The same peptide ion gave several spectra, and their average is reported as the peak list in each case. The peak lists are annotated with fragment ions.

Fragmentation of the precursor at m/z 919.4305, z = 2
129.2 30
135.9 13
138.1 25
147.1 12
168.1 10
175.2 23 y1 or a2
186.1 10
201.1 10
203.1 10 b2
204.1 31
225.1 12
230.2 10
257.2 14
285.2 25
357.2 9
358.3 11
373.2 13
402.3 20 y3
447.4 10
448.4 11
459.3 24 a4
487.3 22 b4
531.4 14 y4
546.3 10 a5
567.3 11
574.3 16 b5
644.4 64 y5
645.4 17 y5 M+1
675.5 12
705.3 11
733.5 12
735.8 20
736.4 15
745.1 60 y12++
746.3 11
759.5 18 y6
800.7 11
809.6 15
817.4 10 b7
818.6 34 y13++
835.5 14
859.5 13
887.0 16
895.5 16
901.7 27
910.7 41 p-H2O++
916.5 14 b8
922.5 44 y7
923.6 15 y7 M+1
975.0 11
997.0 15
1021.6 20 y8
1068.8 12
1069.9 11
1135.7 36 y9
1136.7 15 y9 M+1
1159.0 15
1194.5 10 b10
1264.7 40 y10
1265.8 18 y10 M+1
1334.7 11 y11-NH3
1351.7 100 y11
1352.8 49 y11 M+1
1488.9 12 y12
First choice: AMFHSENVYDIENIR
Posterior probability: 0.99
PTMs: none; Monoisotopic mass: 1836.8465 Da; Explained intensity: 60%; Cleavages seen: 11 of 14; Residues whose order the peaks leave open: A1-M2, N13-R15

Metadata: Species: Zea mays. Fragmented by HCD. The fragment scans are low resolution (about ±0.5 m/z).